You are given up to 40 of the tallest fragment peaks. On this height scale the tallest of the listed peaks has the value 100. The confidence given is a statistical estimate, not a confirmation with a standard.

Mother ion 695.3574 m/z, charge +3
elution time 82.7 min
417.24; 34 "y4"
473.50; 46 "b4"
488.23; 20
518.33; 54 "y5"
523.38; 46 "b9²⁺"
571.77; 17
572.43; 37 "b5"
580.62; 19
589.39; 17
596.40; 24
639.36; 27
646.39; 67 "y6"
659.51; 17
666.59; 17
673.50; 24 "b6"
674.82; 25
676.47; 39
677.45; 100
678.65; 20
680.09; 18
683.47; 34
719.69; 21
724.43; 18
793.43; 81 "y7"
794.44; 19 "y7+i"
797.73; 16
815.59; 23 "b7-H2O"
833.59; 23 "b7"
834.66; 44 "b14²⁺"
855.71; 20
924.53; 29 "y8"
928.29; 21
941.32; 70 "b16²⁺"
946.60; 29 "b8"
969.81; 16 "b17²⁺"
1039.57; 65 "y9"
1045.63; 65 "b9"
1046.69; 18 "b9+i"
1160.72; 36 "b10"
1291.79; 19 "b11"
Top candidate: [+26.0157]-VSLFVTC[+57.0215]LVDMFQTNVGK
Estimated confidence: very likely, 90%
Alternatives: none close
Modifications: an acetaldehyde adduct on the N-terminus and carbamidomethylation on C7 | Explained intensity: 63% | Cleavages seen: 13 of 17 | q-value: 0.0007 | Taxon: Bacillus subtilis

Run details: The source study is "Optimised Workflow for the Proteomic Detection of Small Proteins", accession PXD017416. Derived from Bacillus subtilis subsp. subtilis str. 168. The sample: strain: 168 trp+; material: cells (intracellular proteins); extract: Lys-C digest; method: LTQ Orbitrap Elite, CID. MS/MS fragmentation: CID. Fragment tolerance: 0.5 m/z.